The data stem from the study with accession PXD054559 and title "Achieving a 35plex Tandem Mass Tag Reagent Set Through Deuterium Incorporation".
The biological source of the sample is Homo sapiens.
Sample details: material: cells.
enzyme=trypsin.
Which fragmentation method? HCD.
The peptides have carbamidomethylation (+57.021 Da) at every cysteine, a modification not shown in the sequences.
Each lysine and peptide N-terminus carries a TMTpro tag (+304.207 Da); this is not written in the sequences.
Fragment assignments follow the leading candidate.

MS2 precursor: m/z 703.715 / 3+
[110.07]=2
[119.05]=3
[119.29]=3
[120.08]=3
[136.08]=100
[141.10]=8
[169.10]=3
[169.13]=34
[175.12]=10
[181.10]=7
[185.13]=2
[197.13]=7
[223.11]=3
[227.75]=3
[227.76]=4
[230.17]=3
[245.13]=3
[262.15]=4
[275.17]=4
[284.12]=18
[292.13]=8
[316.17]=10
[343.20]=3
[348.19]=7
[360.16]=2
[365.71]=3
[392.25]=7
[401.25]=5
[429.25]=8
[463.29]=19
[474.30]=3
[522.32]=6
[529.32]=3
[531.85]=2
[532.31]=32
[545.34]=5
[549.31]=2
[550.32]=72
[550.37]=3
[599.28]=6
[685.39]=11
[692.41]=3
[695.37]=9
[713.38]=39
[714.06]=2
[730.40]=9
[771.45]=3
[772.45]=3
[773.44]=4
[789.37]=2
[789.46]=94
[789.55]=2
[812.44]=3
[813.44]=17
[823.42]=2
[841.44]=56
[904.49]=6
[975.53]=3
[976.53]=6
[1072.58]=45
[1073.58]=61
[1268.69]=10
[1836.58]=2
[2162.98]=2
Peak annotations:
120.08: imm F
136.08: imm Y
141.10: internal PA-CO
169.10: internal PA
169.13: internal PV-CO
175.12: y1
185.13: internal AI
197.13: internal PV
245.13: y2-NH3
262.15: y2
284.12: internal PAD
292.13: internal YQ
316.17: internal PFA
360.16: internal DPF
392.25: b1
429.25: internal PFAI
463.29: b2
474.30: y4
522.32: a3
532.31: b3-H2O
545.34: y5
550.32: b3
599.28: internal PADPFA
685.39: a4
692.41: y6
695.37: b4-H2O
713.38: b4
771.45: y7-H2O
789.46: y7
813.44: a5
823.42: b5-H2O
841.44: b5
904.49: y8
975.53: y9
1072.58: y10
1268.69: y12
Candidate sequences:
1) SASYQPVPADPFAIVSR (0.99)
Modified residues: only the fixed ones; Elemental formula: C90[13C]7H150N22[15N]2O28; Calculated monoisotopic mass: 2108.1227 Da; Backbone bonds with an ion: 14 of 16; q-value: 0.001; Organism: Homo sapiens; Precursor neutral mass: 2108.123 Da; Peptide ends: one end was not made by the enzyme; Residues whose order the peaks leave open: P6-V7, I14-V15